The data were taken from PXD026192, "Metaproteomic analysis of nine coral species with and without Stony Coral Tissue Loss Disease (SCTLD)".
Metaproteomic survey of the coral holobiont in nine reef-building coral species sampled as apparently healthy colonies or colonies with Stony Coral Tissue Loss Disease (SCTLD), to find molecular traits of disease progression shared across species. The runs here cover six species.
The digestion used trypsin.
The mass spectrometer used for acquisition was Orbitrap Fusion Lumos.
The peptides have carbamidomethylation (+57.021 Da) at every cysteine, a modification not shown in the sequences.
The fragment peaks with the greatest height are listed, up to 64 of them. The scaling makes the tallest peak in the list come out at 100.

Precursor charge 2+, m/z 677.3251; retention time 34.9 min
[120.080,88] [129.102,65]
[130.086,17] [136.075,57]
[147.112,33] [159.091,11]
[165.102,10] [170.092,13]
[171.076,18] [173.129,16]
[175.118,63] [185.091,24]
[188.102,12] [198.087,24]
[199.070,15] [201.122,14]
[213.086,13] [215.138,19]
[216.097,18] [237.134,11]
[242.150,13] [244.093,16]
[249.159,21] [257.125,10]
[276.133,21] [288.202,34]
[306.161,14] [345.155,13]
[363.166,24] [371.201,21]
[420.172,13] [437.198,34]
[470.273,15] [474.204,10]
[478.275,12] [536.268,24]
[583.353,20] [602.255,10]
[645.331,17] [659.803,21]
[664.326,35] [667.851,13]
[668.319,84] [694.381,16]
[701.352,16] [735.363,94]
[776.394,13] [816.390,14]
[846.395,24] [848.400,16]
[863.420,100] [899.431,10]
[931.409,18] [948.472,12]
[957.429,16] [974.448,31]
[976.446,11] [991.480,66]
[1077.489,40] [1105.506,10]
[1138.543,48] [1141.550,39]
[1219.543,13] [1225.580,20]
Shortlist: {"QSFQQAQVMMR": "99%"}
PTMs: none
Molecular formula: C56H92N18O17S2
Calculated mass: 1352.6329 Da
Precursor error: +2.0 ppm
Share of listed intensity explained: 54%
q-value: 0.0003
Residues whose order the peaks leave open: none
Peak identities: 120.080 imm(F); 175.118 y1; 188.102 a2; 198.087 b2-H2O; 199.070 b2-NH3; 216.097 b2; 257.125 int(QQ); 276.133 int(FQ); 306.161 y2; 345.155 b3-H2O; 363.166 b3; 420.172 y3-NH3; 437.198 y3; 536.268 y4; 602.255 b5-NH3; 664.326 y5; 668.319 p-H2O^2; 735.363 y6; 846.395 y7-NH3; 863.420 y7; 899.431 b8-H2O; 974.448 y8-NH3; 991.480 y8; 1138.543 y9; 1225.580 y10